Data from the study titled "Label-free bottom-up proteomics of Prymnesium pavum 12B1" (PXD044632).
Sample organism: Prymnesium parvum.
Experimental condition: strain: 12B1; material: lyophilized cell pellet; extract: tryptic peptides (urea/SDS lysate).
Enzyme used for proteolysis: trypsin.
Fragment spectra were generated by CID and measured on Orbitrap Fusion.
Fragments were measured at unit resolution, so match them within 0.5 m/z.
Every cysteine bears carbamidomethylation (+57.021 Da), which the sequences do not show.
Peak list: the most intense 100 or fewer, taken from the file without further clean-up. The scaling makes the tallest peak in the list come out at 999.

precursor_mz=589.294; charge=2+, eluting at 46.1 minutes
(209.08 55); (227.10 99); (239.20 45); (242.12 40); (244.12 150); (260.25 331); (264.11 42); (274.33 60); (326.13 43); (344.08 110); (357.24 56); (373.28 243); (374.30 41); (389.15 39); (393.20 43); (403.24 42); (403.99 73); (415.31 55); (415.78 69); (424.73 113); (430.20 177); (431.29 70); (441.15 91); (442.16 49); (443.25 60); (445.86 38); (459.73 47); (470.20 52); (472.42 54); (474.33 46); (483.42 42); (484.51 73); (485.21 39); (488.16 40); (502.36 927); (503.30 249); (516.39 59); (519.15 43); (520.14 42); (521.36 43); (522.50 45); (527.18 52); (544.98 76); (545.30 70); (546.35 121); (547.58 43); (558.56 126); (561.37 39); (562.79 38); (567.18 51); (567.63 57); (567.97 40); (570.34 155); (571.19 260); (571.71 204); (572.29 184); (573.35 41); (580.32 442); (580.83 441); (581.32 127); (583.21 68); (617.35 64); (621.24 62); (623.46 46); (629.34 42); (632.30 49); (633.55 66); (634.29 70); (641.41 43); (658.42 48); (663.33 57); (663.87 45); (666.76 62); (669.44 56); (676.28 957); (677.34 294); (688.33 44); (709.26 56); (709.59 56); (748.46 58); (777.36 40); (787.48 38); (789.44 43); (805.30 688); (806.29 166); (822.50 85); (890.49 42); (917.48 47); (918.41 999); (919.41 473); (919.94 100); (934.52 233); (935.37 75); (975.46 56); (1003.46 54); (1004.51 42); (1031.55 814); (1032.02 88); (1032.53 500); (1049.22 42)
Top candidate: SRGEMDEILK 99%
Modifications: none; Calculated monoisotopic mass: 1176.5809 Da; Intensity explained: 57%; Bond coverage: 7 of 9; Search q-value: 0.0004; Observed mass: 1176.573 Da; Order taken from the database: S1-R2, G3-E4
Peak identities: 227.10 = b2-NH3, 244.12 = b2, 260.25 = y2, 373.28 = y3, 374.30 = y3 iso1, 430.20 = b4, 431.29 = b4 iso1, 502.36 = y4, 503.30 = y4 iso1, 561.37 = b5, 580.32 = prec-H2O^2+, 617.35 = y5, 676.28 = b6, 677.34 = b6 iso1, 748.46 = y6, 805.30 = b7, 806.29 = b7 iso1, 917.48 = y8-NH3, 918.41 = b8, 919.41 = b8 iso1, 934.52 = y8, 935.37 = y8 iso1, 1031.55 = b9